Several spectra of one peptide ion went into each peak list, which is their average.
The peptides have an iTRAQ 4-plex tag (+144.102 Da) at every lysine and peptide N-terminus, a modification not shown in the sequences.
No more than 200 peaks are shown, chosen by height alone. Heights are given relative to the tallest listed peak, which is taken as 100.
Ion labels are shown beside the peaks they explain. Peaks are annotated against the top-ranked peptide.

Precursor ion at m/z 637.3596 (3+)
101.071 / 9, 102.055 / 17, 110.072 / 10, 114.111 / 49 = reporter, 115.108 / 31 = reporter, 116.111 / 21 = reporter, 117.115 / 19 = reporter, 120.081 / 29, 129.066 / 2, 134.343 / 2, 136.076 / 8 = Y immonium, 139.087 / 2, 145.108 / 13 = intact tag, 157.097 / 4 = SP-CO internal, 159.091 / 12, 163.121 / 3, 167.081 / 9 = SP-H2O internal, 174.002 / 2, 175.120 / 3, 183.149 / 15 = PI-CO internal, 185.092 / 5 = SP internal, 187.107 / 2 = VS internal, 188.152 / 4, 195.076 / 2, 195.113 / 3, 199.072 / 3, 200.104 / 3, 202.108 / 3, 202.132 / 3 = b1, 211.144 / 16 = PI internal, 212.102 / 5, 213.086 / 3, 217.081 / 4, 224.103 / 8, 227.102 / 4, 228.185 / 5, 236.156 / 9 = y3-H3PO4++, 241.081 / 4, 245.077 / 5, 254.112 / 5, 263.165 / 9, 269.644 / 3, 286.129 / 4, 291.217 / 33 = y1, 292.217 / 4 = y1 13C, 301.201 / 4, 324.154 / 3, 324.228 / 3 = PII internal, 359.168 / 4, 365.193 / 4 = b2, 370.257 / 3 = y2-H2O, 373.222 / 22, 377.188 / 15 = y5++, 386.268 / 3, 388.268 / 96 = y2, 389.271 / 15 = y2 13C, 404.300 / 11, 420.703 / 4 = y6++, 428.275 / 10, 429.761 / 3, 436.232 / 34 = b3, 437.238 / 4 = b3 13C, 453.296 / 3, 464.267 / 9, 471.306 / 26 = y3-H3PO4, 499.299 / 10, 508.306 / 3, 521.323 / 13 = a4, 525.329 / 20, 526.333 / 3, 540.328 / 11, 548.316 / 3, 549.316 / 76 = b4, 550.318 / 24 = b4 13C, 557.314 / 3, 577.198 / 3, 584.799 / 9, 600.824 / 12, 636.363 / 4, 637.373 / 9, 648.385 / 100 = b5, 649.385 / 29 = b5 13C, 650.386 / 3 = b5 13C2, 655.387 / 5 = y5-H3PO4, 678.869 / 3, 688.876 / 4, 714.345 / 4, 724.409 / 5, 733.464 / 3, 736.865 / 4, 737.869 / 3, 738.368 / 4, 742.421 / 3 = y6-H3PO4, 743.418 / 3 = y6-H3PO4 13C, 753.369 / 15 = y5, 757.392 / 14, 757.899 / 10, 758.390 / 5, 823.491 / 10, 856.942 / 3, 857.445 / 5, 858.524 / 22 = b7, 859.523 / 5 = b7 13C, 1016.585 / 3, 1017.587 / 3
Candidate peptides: {"GYALVPIIVSPST(ph)PK": "98%"}
Modifications: phosphorylation on T13; Formula: C81[13C]6H145N18[15N]2O25P; Share of listed intensity explained: 64%; Cleavages seen: 10 of 14; Protein match: TATA element modulatory factor (Tmf1, B9EKI3); Species: Mus musculus; Residues whose order the peaks leave open: P6-I7, I8-V9, P11-T13

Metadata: The biological material was derived from Mus musculus. Fragmentation = HCD.